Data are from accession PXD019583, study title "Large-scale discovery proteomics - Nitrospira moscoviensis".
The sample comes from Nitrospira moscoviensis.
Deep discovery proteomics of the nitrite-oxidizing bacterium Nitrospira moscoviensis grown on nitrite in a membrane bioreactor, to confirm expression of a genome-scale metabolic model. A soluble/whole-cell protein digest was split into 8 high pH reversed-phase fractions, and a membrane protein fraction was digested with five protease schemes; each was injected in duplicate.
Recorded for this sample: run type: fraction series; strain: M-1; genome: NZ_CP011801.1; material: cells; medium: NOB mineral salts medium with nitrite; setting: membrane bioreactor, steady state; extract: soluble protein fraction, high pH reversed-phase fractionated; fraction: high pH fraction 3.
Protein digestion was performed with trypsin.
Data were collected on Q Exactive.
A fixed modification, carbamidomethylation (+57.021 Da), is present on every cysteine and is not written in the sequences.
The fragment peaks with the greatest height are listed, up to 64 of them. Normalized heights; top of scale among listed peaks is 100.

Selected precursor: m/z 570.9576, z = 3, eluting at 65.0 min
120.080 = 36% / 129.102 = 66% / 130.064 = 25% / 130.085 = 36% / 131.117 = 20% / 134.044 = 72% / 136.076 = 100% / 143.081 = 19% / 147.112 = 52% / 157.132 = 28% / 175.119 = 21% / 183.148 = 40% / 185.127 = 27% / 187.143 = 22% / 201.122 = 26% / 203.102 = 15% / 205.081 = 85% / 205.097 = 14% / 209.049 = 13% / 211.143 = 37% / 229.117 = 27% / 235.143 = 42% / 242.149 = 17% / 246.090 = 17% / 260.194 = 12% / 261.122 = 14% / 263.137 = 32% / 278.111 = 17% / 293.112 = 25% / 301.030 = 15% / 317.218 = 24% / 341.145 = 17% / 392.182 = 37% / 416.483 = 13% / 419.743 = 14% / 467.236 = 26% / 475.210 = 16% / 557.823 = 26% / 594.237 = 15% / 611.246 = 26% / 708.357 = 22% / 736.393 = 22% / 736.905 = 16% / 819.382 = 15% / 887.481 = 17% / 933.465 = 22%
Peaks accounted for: y1 (147.11), y3 (317.22), y6 (708.36), y8 (933.47), y8++ (467.24), b2 (263.14), b3 (392.18), y1-H2O (129.10), y1-NH3 (130.09), y7-NH3 (819.38), a2 (235.14), int PQD (341.15), immonium F (120.08), immonium Y (136.08)
Rank 1: VYEVVTSPQDFEAVK
Reliability: high, 90%
PTMs: none; Molecular formula: C78H119N17O26; Theoretical neutral mass: 1709.8512 Da; Precursor error: -0.1 ppm; Share of listed intensity explained: 41%; Neutral mass: 1709.851 Da